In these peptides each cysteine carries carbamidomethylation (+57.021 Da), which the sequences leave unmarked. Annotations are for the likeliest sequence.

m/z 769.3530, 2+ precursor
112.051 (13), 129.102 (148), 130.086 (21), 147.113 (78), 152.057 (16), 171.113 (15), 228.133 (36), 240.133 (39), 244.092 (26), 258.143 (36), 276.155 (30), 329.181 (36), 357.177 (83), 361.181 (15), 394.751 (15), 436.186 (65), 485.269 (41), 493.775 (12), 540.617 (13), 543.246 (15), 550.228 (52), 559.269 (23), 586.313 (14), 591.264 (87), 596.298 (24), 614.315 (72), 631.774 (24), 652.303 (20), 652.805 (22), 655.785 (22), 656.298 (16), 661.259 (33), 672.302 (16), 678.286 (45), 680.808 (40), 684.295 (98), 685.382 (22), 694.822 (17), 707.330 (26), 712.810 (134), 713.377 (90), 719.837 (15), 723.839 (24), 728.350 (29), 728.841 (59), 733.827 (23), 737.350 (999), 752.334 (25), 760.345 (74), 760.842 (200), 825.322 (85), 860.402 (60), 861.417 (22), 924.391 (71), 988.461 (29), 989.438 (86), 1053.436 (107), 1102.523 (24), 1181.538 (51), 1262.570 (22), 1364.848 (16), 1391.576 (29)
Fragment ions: y1 147.113, y2 276.155, y3 436.186, y4 550.228, y5 678.286, y6 825.322, y7 924.391, y8 1053.436, y9 1181.538, y9^2+ 591.264, y10^2+ 655.785, y11^2+ 684.295, y12^2+ 712.810, b2 171.113, b3 228.133, b4 357.177, b5 485.269, b6 614.315, b7 713.377, b8 860.402, b9 988.461, b10 1102.523, b11 1262.570, b11^2+ 631.774, b12 1391.576, y1-H2O 129.102, y1-NH3 130.086, y2-H2O 258.143, y5-NH3 661.259, y8-CH4SO 989.438, y9-CH4SO^2+ 559.269, y11-CH4SO^2+ 652.303, y12-CH4SO^2+ 680.808, b6-H2O 596.298, b10-NH3^2+ 543.246, a4 329.181, a7 685.382, p-CH4SO^2+ 737.350, p-H2O^2+ 760.345, p-NH3^2+ 760.842, internal-GGE 244.092, y11-CH4SO^2+ iso1 652.805
First choice: LGGEKEVM[Oxidation]QNCEK
Probability correct: 99%
Mods: oxidation on M8
Formula: C61H104N18O24S2
Mass error: +0.1 ppm
Explained intensity: 88%
Bond coverage: 12 of 12
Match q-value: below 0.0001
Observed mass: 1536.691 Da

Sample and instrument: Enzymatic digestion was performed using trypsin. MS instrument: Orbitrap Exploris 480 | fragmentation: HCD.